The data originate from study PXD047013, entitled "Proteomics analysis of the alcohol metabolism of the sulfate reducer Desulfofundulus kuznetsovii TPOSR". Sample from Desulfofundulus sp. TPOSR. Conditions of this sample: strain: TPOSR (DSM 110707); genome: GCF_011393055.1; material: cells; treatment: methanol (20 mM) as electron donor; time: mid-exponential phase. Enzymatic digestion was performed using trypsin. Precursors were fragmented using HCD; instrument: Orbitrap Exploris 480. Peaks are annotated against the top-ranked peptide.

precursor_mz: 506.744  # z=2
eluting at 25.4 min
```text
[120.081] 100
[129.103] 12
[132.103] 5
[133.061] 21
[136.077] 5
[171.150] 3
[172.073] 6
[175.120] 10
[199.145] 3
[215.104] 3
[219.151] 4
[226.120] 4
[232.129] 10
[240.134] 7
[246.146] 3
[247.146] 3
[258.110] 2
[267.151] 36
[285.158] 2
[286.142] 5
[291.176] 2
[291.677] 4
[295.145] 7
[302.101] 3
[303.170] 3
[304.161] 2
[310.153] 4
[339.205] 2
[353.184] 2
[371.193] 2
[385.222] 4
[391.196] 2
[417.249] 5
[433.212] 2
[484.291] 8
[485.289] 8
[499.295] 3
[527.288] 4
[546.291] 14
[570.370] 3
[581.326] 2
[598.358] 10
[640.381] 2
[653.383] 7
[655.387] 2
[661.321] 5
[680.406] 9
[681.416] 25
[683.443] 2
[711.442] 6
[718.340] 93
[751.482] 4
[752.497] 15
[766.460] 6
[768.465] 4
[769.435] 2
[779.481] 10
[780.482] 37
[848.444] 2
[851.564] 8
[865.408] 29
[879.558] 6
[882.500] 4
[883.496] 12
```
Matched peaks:
y1 +R: 175.120
y2 +E: 304.161
y3 +I: 417.249
y4 +E: 546.291
y5 +D: 661.321
y6 +G: 718.340
y7 +F: 865.408
y7 2+: 433.212
b2 +FF: 295.145
a2: 267.151
int. GDE: 302.101
immonium F: 120.081
Proposed peptide: FFGDEIER
Confidence: near certain
PTMs: none; Calculated mass: 1011.4662 Da; Bonds covered: 7 of 7; Specificity: one end was not made by the enzyme